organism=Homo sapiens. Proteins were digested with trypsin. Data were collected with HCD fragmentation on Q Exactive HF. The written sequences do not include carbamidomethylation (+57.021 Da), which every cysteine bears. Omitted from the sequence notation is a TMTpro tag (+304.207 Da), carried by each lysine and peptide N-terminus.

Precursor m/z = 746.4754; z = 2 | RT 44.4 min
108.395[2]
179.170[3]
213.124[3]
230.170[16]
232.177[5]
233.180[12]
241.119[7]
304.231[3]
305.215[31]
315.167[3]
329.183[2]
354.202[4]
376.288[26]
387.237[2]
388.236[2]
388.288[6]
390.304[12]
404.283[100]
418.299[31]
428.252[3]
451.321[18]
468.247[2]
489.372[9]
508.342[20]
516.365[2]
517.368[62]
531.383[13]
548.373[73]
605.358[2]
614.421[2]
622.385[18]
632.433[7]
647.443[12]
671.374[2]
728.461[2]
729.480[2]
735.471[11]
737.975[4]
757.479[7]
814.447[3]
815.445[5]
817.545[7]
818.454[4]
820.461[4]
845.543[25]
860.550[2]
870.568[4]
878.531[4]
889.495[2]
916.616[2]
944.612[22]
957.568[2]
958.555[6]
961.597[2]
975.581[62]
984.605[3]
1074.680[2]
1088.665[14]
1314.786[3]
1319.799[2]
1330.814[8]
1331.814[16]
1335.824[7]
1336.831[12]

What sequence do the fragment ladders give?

Precursor record: m/z 746.4754 | charge 2+ | neutral mass 1490.936 Da.

y series read C-terminus first; origin at water plus a proton (19.018):
y1 451.321: +432.303 = K(+304.21)
y2 508.342: +57.021 = G
y3 622.385: +114.043 = N
y4 735.471: +113.086 = L/I
y5 878.531: +143.060 = E(+14.02)
y6 975.581: +97.050 = P
y7 1088.665: +113.084 = L/I
From the last y ion up to MH+: 403.28 = V with the terminal +304.21

b ions: N-terminus first, starting mass one proton (1.007):
b1 404.283: +403.276 = V with the terminal +304.21
b2 517.368: +113.085 = L/I
b3 614.421: +97.053 = P
b4 757.479: +143.058 = E(+14.02)
b5 870.568: +113.089 = L/I
b6 984.605: +114.037 = N
Last b ion to whole peptide (MH+, less water): 489.33 = a gap that may be G + K(+304.21) (this step gives no order)

Match = VIPE(+14.02)LNGK, mass (calc.) = 1490.932 Da. The ladders do not distinguish L from I.

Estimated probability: 90%
Marked peaks: 213.124 [internal PE(+14.02)-CO], 241.119 [internal PE(+14.02)], 305.215 [intact tag], 354.202 [internal IPE(+14.02)], 376.288 [a1], 404.283 [b1], 451.321 [y1], 468.247 [internal PE(+14.02)LN], 489.372 [a2], 508.342 [y2], 517.368 [b2], 605.358 [y3-NH3], 614.421 [b3], 622.385 [y3], 729.480 [a4], 735.471 [y4], 757.479 [b4], 870.568 [b5], 878.531 [y5], 957.568 [y6-H2O], 958.555 [y6-NH3], 975.581 [y6], 984.605 [b6], 1088.665 [y7]